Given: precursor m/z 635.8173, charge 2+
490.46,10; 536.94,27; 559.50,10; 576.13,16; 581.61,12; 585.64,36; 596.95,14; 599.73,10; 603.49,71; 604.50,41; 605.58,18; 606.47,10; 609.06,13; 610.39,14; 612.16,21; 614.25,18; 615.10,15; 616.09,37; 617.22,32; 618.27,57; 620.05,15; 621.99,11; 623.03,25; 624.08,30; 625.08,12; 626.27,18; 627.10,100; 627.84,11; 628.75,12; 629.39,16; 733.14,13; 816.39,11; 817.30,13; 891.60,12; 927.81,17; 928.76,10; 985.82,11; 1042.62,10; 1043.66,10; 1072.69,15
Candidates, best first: {"TPSGSVHDTIEK": "near certain"}
Monoisotopic mass: 1269.6201 Da; Precursor error: -0.0 ppm; Intensity explained: 22%; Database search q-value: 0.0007; Taxon: Selaginella moellendorffii; Neutral mass: 1269.620 Da
Peak assignments: 627.10 [precursor-H2O^2+]; 585.64 [y11^2+]; 536.94 [y10^2+]; 1072.69 [y10]; 490.46 [y4]

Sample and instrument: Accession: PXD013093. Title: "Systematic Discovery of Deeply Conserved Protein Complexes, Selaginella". The sample was taken from Selaginella moellendorffii. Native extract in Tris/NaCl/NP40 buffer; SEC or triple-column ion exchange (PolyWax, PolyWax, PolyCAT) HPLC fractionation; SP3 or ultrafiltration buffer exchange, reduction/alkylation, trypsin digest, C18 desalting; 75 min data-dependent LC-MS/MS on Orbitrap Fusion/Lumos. The sample: run type: fraction series; material: green tissue; extract: native protein extract, size exclusion chromatography; fraction: SEC fraction 23. For digestion, trypsin was used. Note that the instrument was Orbitrap Fusion Lumos. The fragment scans are low resolution (about ±0.5 m/z).